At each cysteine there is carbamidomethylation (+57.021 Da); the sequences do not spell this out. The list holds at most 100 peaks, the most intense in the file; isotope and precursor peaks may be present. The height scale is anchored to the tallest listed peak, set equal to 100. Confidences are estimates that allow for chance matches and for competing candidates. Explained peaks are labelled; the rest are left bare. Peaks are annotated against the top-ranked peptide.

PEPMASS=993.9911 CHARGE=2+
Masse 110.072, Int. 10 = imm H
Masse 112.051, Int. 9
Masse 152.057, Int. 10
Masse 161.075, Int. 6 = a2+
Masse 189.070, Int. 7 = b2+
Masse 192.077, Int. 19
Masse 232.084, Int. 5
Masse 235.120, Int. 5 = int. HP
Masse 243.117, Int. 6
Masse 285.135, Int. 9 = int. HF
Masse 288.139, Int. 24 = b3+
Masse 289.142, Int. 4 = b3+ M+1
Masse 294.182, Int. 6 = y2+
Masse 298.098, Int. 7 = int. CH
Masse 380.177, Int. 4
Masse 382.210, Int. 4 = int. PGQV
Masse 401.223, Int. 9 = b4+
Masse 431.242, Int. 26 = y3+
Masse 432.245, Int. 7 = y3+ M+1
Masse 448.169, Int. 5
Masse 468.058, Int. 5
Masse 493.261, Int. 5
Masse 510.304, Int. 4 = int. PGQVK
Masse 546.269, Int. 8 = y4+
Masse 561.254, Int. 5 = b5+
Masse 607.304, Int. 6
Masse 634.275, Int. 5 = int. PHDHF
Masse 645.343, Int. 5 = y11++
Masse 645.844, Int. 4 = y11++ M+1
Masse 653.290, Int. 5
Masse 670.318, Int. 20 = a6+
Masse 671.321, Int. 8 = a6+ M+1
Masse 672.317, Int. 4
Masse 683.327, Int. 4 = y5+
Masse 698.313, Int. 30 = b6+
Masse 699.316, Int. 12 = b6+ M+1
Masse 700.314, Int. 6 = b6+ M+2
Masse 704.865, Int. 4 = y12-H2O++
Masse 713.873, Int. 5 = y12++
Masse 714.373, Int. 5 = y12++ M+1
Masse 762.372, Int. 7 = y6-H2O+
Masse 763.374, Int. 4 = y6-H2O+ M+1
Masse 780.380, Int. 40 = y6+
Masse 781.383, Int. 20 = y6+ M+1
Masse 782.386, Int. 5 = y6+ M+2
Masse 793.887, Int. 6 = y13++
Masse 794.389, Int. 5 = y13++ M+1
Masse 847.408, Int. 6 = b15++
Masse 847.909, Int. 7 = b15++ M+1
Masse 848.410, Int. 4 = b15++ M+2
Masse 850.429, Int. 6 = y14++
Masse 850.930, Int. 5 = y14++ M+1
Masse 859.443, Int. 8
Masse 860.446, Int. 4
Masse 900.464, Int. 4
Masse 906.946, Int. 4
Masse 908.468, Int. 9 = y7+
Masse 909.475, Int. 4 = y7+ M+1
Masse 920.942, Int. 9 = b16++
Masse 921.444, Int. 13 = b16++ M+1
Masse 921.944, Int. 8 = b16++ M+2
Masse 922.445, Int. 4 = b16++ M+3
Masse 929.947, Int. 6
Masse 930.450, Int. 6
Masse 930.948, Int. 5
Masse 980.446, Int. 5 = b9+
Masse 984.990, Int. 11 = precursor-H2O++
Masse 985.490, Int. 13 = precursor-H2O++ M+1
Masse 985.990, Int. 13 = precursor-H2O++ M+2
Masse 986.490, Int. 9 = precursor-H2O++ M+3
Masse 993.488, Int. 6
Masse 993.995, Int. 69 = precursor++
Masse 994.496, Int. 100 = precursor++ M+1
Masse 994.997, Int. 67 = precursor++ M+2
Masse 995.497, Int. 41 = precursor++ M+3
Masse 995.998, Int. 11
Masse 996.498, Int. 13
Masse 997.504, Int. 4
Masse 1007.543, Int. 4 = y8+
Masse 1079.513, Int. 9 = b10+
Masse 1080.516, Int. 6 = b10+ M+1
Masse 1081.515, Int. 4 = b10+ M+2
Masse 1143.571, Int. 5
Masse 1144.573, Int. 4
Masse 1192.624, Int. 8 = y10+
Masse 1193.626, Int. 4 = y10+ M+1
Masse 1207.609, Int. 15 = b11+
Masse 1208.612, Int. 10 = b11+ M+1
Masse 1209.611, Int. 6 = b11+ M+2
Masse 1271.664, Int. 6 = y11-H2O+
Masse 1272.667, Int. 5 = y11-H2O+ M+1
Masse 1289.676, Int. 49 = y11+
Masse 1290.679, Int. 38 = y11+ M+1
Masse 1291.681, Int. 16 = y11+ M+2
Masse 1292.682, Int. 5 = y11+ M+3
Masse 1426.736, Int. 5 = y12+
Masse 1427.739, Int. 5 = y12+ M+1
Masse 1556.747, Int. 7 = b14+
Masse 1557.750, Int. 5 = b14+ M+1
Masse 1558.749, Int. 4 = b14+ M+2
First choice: GMVICHPGQVKPHDHFK (prob. 0.99)
Theoretical neutral mass: 1985.9716 Da | Explained intensity: 85% | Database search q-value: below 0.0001

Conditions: Proteins extracted from anaerobic cultures, FASP trypsin digestion (30 kDa filters), desalted; 1 µg peptides on XSelect CSH C18 nanoLC, 90 min gradient, Orbitrap Fusion DDA, HCD MS2 at 30,000 resolution, 5 m/z isolation window. The protein sample was treated with trypsin for digestion. Fragmentation: HCD; instrument: Orbitrap Fusion Lumos.